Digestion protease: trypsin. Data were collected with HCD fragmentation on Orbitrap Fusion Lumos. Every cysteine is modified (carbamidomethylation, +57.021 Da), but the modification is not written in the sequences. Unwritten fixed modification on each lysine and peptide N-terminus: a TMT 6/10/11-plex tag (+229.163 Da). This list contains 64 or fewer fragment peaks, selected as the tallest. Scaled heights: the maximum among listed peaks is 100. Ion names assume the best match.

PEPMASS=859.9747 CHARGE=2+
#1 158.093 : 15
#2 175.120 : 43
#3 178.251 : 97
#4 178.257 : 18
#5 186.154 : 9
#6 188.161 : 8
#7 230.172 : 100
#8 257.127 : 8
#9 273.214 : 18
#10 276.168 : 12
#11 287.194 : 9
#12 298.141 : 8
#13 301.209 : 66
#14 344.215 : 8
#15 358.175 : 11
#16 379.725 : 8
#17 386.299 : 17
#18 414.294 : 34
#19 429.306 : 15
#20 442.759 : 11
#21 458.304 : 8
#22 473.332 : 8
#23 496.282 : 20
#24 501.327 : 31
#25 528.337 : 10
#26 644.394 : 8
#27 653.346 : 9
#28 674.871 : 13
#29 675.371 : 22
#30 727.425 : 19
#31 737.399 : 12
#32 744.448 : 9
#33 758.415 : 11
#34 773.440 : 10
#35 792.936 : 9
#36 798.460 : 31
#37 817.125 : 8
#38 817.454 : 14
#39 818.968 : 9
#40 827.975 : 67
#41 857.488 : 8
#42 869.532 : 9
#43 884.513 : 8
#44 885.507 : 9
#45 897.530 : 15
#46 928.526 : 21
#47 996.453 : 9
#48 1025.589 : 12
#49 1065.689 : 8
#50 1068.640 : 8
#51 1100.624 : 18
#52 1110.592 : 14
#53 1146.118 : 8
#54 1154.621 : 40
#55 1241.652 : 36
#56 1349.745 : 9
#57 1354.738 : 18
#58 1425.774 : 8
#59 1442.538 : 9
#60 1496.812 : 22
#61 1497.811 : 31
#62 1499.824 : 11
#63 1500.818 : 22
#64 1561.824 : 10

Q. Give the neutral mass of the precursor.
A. Neutral mass: 1717.935 Da; formula: (m/z − 1.00728) × 2.

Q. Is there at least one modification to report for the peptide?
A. Yes, the peptide carries oxidation on M13.

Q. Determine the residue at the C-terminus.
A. R (arginine).

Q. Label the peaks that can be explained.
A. y1 +R = 175.12, y2 +T = 276.17, b1 +A = 301.21, b2 +I = 414.29, b3 +S = 501.33, b5 +PE = 727.43, b6 +A = 798.46, b7 +V = 897.53, b9 +AG = 1025.59, y1-NH3 = 158.09, y8-CH4SO = 758.42, y9-CH4SO = 857.49, y10-CH4SO = 928.53, y12-CH4SO = 1154.62, y13-CH4SO = 1241.65, y14-CH4SO = 1354.74, b13-H2O = 1425.77, a1 = 273.21, a2 = 386.30, a3 = 473.33, a7 = 869.53, parent-CH4SO²⁺ = 827.98, int PEA = 298.14, tag ion = 230.17

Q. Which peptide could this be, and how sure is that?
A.
- AISPEAVAGLTGM(ox)TR, 99%